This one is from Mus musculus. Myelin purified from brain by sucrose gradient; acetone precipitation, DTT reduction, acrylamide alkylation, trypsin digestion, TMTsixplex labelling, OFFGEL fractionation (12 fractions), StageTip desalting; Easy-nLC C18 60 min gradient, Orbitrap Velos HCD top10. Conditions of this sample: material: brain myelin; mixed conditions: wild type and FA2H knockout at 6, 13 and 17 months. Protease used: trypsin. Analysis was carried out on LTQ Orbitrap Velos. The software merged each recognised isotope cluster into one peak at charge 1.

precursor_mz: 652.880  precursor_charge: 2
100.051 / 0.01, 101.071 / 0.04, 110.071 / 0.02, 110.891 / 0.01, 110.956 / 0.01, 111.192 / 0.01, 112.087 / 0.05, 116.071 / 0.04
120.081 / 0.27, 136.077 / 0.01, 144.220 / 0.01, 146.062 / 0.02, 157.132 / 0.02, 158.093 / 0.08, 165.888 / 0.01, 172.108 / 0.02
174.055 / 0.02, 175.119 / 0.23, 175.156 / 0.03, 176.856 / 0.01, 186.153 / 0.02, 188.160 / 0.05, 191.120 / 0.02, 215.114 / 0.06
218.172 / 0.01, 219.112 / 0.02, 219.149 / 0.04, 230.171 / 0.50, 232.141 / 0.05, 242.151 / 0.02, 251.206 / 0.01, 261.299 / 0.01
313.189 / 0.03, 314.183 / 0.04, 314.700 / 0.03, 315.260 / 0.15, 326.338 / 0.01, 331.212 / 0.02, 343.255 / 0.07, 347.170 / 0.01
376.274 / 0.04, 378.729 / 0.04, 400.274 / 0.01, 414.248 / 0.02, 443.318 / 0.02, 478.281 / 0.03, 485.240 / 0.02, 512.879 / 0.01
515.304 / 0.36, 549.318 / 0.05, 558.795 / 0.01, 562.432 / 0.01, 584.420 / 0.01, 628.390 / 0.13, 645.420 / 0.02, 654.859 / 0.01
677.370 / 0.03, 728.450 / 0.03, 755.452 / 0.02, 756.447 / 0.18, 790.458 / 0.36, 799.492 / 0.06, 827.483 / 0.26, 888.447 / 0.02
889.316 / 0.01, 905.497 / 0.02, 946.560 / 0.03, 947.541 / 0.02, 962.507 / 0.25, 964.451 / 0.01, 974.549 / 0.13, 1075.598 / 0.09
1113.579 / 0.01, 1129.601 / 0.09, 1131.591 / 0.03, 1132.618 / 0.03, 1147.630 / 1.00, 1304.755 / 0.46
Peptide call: [+229.1629]-IGDLQAFVGR
Probability correct: 0.99
Modifications: a TMT 6/10/11-plex tag on the N-terminus
Formula: C56[13C]4H98N15[15N]O16
Theoretical neutral mass: 1303.7451 Da
Share of listed intensity explained: 67%
Backbone bonds with an ion: 9 of 9
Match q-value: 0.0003
Neutral mass: 1303.745 Da
Order not shown by the fragments: none
Marked peaks: 101.071: immonium Q, 112.087: immonium R-NH3, 120.081: immonium F, 158.093: y1-NH3, 175.119: y1, 191.120: internal AF-CO, 215.114: y2-NH3, 219.112: internal AF, 230.171: cleaved tag, 232.141: y2, 242.151: internal LQ, 313.189: internal LQA, 314.183: y3-NH3, 315.260: a1, 331.212: y3, 343.255: b1, 347.170: internal QAF, 400.274: b2, 478.281: y4, 515.304: b3, 549.318: y5, 628.390: b4, 677.370: y6, 728.450: a5, 756.447: b5, 790.458: y7, 799.492: a6, 827.483: b6, 888.447: y8-NH3, 905.497: y8, 946.560: a7, 962.507: y9, 974.549: b7, 1304.755: parent